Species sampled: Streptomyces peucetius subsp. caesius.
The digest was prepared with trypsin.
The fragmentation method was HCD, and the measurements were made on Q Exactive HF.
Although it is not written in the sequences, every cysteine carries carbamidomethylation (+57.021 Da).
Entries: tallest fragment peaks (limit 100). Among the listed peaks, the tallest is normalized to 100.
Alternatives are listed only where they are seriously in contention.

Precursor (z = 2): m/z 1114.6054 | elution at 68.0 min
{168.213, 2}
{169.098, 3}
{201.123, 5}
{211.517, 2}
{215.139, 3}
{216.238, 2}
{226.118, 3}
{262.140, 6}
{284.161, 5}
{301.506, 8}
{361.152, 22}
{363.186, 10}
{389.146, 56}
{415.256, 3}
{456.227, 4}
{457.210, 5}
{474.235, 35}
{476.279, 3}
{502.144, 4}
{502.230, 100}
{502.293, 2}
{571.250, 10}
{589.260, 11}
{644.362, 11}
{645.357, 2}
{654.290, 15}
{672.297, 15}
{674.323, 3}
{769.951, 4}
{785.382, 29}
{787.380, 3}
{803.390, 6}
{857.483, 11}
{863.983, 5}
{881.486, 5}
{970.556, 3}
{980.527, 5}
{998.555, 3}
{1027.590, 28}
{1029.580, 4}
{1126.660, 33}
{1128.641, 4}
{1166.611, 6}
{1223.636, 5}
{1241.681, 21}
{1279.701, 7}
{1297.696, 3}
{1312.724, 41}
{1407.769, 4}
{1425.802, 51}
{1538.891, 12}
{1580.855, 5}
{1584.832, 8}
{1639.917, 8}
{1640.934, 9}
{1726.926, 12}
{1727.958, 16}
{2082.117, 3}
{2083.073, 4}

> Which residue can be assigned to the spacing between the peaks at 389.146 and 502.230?
Between the peaks lies a gap of 113.084, matching leucine or isoleucine (L/I), for which the residue mass is 113.084.

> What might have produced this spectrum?
(-17.03)-QNYISTILADVGLGRPAITDK
Conf.: 0.99

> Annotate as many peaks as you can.
262.140 y2 +DK, 363.186 y3 +T, 476.279 y4 +I, 644.362 y6 +PA, 857.483 y8 +GR, 970.556 y9 +L, 1027.590 y10 +G, 1126.660 y11 +V, 1241.681 y12 +D, 1312.724 y13 +A, 1425.802 y14 +L, 1538.891 y15 +I, 769.951 y15(2+), 1639.917 y16 +T, 863.983 y17(2+) +S, 389.146 b3 +(-17.03)-QNY, 502.230 b4 +I, 589.260 b5 +S, 803.390 b7 +TI, 1584.832 b15, 2082.117 b20, 571.250 b5-H2O, 672.297 b6-H2O, 785.382 b7-H2O, 361.152 a3, 474.235 a4, 169.098 int. PA, 201.123 int. IS, 215.139 int. TI, 415.256 int. ISTI, 1640.934 y16 13C